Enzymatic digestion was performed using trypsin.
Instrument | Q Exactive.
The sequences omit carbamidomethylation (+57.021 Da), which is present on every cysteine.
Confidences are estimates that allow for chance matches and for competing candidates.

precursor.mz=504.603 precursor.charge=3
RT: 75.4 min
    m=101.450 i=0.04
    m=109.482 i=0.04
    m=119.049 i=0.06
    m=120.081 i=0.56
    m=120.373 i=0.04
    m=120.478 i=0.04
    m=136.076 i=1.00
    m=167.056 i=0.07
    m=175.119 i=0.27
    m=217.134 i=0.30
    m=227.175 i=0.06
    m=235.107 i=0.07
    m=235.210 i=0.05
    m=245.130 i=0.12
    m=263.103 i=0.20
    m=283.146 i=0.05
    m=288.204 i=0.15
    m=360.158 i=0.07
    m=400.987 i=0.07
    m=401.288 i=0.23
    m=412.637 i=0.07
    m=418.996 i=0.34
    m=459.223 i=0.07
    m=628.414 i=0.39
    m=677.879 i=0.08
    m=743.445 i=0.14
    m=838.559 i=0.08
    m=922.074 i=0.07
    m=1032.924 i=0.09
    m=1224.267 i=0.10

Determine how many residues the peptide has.
Residues: 13.

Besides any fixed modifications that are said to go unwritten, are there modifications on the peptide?
Nope.

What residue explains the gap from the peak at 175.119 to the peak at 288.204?
Taking the difference yields 113.085, in agreement with leucine or isoleucine (L/I), residue mass 113.084.

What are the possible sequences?
FDVPFYDGGLILR (99%)

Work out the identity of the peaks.
120.081	immonium F
136.076	immonium Y
175.119	y1+
217.134	int(PF-CO)
227.175	int(LI)
235.107	a2+
245.130	int(PF)
263.103	b2+
288.204	y2+
401.288	y3+
459.223	b4+
628.414	y6+
743.445	y7+

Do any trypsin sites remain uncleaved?
The peptide contains none.